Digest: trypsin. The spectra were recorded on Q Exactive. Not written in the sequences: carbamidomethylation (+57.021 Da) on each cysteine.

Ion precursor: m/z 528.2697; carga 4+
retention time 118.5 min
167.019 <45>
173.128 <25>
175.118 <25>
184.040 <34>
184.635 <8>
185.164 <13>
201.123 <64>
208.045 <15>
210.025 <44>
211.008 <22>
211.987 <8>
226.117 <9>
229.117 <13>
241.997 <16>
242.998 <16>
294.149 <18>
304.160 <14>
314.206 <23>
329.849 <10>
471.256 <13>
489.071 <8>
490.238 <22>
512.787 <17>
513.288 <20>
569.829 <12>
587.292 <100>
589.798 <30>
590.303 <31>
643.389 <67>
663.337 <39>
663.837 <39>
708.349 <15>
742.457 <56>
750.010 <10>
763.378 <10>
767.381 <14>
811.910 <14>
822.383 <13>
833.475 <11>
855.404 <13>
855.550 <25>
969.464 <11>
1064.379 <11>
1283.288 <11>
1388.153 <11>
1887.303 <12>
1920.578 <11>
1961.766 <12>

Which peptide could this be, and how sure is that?
1. DLKNPMRPPEFPTPWER | 99%

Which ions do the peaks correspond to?
ion	m/z
y4	587.29
a2	201.12
b11++ iso1	663.84
b11++	663.34
b10++ iso1	590.30
b10++	589.80
y1	175.12
y3	490.24
y4++	294.15
int. PMRPPE	708.35
y6-H2O	767.38
y2	304.16
b4	471.26
b2	229.12